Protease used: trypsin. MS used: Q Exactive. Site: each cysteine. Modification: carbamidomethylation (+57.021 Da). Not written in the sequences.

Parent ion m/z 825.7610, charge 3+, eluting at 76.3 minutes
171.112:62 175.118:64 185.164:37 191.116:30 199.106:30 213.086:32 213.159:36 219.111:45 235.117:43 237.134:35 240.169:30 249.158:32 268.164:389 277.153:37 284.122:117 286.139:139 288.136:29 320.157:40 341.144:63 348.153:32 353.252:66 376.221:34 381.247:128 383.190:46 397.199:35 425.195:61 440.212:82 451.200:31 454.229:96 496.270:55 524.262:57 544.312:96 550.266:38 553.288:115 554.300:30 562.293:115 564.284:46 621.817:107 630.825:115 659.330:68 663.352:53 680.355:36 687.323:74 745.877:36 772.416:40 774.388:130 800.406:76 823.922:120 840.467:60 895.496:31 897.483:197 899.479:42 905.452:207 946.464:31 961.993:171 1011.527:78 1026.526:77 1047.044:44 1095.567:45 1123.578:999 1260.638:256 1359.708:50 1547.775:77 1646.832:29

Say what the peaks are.
y1 at 175.12; y5 at 544.31; y8 at 840.47; y9 at 897.48; y10 at 1026.53; y11 at 1123.58; y11++ at 562.29; y12 at 1260.64; y12++ at 630.83; y13 at 1359.71; y13++ at 680.36; y14++ at 745.88; y15 at 1547.78; y15++ at 774.39; y16 at 1646.83; y16++ at 823.92; y17++ at 905.45; y18++ at 961.99; y19++ at 1011.53; y20++ at 1047.04; y21++ at 1095.57; b2 at 171.11; b3 at 286.14; b4 at 383.19; b5 at 454.23; y12-H2O++ at 621.82; internal VL-CO at 185.16; internal DP at 213.09; internal VL at 213.16; internal HP at 235.12; internal VH at 237.13; internal LY-CO at 249.16; internal PAV at 268.16; internal LY at 277.15; internal DPA at 284.12; internal VGM at 288.14; internal YVG at 320.16; internal GDPA at 341.14; internal VLY at 376.22; internal PAVL at 381.25; internal GMVH at 425.20; internal YVGM at 451.20

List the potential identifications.
IGDPAVLYVGMVHPEGPAQQAGLR (prob. 99%)

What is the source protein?
PDZ domain-containing protein (NITMOv2_0141, A0A0K2G6I2), residues 58 to 81.

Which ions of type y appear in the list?
y1, y5, y8, y9, y10, y11, y12, y13, y14, y15, y16, y17, y18, y19, y20 and y21.

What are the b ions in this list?
b2, b3, b4 and b5.